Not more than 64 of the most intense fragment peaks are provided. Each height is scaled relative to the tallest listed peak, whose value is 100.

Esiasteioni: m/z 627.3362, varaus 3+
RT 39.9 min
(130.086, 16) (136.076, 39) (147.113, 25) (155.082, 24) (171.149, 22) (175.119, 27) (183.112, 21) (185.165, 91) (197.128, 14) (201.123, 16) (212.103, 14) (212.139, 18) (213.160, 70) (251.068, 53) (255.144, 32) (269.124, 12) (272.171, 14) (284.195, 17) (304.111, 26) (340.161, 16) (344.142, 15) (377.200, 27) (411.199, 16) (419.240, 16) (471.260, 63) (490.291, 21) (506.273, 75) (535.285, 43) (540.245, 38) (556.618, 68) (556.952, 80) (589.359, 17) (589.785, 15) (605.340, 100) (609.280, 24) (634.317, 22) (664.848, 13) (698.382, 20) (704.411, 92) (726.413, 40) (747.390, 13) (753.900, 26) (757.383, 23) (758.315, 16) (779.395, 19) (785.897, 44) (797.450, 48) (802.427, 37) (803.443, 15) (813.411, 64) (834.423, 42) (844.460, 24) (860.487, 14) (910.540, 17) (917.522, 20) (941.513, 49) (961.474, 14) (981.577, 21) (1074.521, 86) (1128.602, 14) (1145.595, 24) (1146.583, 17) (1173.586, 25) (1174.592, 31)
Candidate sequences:
#1 LVPGGGAAEM[Oxidation]ALAHVLTEK (confidence 0.99)
Molecular formula: C82H138N22O26S
Calculated mass: 1878.9873 Da
Precursor mass error: -0.3 ppm
Matched intensity: 43%
Bond coverage: 13 of 18
Measured neutral mass: 1878.987 Da
Annotation:
605.34 b8-H2O
185.17 a2
556.95 y17(3+) M+1
213.16 b2
556.62 y17(3+)
797.45 y7
785.90 y16(2+)
834.42 y17(2+)
726.41 y6
802.43 y17-CH4SO(2+)
377.20 y3
753.90 y16-CH4SO(2+)
147.11 y1
757.38 y15(2+)
981.58 y9
490.29 y4
589.36 y5
910.54 y8
130.09 y1-NH3
340.16 int(PGGGA)
411.20 int(PGGGAA)
1128.60 y10
212.10 int(PGG)
664.85 y12(2+)
269.12 int(PGGG)

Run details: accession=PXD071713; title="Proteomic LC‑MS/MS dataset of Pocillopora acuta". This one is from Pocillopora acuta. Sample conditions: material: whole larvae (pool of 10); time: planula larva. The protease used was trypsin. Mass spectrometer Q Exactive HF, fragmentation HCD.